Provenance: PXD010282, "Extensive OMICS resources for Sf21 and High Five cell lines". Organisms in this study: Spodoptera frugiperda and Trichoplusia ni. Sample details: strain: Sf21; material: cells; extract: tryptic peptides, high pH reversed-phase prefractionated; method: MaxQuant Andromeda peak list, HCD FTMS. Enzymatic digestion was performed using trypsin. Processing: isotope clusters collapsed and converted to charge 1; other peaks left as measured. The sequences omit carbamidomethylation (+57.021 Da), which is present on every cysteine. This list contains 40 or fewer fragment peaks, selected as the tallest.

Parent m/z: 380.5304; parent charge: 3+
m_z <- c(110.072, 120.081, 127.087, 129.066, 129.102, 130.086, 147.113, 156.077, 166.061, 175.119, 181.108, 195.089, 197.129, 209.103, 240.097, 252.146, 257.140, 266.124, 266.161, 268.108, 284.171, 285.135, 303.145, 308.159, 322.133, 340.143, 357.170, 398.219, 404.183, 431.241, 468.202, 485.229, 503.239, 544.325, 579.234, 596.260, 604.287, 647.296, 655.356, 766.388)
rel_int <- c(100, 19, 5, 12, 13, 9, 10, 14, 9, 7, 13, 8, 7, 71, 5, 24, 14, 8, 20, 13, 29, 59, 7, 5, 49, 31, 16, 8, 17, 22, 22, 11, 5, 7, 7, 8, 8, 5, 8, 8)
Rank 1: HAMQQIFHK
Match confidence: confident
Chemical formula: C51H78N16O12S; Error: -1.1 ppm; Explained intensity: 73%; Bond coverage: 7 of 8; Observed mass: 1138.569 Da; Order not shown by the fragments: H1-A2
Peak annotations: imm H at 110.072 | imm F at 120.081 | y1-H2O at 129.102 | y1-NH3 at 130.086 | y1 at 147.113 | a2 at 181.108 | b2 at 209.103 | internal FH-CO at 257.140 | y2-H2O at 266.161 | y2 at 284.171 | internal FH at 285.135 | b3-H2O at 322.133 | b3 at 340.143 | internal IFH at 398.219 | y3 at 431.241 | b4 at 468.202 | y4 at 544.325 | b5-NH3 at 579.234 | b5 at 596.260 | y5-NH3 at 655.356